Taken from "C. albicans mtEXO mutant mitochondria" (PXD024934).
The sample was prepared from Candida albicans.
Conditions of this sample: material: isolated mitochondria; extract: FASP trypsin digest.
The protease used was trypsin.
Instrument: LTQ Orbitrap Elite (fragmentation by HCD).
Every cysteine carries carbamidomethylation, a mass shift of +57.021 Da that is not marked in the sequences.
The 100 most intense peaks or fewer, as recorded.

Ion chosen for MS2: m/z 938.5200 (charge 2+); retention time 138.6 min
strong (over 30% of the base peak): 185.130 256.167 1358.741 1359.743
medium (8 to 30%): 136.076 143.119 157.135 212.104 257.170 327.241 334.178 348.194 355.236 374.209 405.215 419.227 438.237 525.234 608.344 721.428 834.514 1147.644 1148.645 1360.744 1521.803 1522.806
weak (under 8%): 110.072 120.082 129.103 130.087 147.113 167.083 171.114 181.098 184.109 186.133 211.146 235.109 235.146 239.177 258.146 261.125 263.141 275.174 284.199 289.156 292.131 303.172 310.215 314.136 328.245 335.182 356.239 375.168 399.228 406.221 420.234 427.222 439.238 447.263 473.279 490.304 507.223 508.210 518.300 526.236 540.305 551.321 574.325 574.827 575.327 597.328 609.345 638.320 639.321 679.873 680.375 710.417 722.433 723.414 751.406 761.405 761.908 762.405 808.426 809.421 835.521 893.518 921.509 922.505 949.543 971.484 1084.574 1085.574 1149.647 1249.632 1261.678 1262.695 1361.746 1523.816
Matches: {"ALAVYPNPTDILGIYQK": "near certain"}
Chemical formula: C88H138N20O25
Error: +6.0 ppm
Explained intensity: 85%
Observed mass: 1875.025 Da
Annotated peaks: 256.167 [b3]; 185.130 [b2]; 1358.741 [y12]; 1359.743 [y12 iso1]; 355.236 [b4]; 136.076 [Y immonium]; 1147.644 [y10]; 212.104 [int PN]; 327.241 [a4]; 157.135 [a2]; 608.344 [y5]; 1148.645 [y10 iso1]; 1360.744 [y12 iso2]; 257.170 [b3 iso1]; 438.237 [y3]; 334.178 [int AVY]; 721.428 [y6]; 143.119 [int AV-CO]; 1522.806 [y13 iso1]; 525.234 [int PNPTD]; 1521.803 [y13]; 405.215 [int IYQ]; 834.514 [y7]; 1149.647 [y10 iso2]; 314.136 [int PTD]; 638.320 [int PNPTDI]; 1361.746 [y12 iso3]; 284.199 [int LAV]; 679.873 [y12++]; 292.131 [int YQ]; 171.114 [int AV]; 609.345 [y5 iso1]; 147.113 [y1]; 275.174 [y2]; 761.405 [y13++]; 356.239 [b4 iso1]; 1261.678 [y11]; 184.109 [int PN-CO]; 722.433 [y6 iso1]; 761.908 [y13++ iso1]; 427.222 [int PTDI]; 328.245 [a4 iso1]; 680.375 [y12++ iso1]; 186.133 [b2 iso1]; 490.304 [a5]; 129.103 [y1-H2O]; 258.146 [y2-NH3]; 949.543 [y8]; 1523.816 [y13 iso2]; 597.328 [int PTDILG]; 540.305 [int PTDIL]; 574.325 [y10++]; 574.827 [y10++ iso1]; 762.405 [y13++ iso2]; 130.087 [y1-NH3]; 835.521 [y7 iso1]; 439.238 [y3 iso1]; 375.168 [int YPN]; 399.228 [int DILG]; 551.321 [y4]; 261.125 [int YP]; 518.300 [b5]; 263.141 [int VY]; 447.263 [int LAVY]; 235.146 [int VY-CO]; 575.327 [y10++ iso2]; 639.321 [int PNPTDI iso1]; 406.221 [int IYQ iso1]; 526.236 [int PNPTD iso1]; 335.182 [int AVY iso1]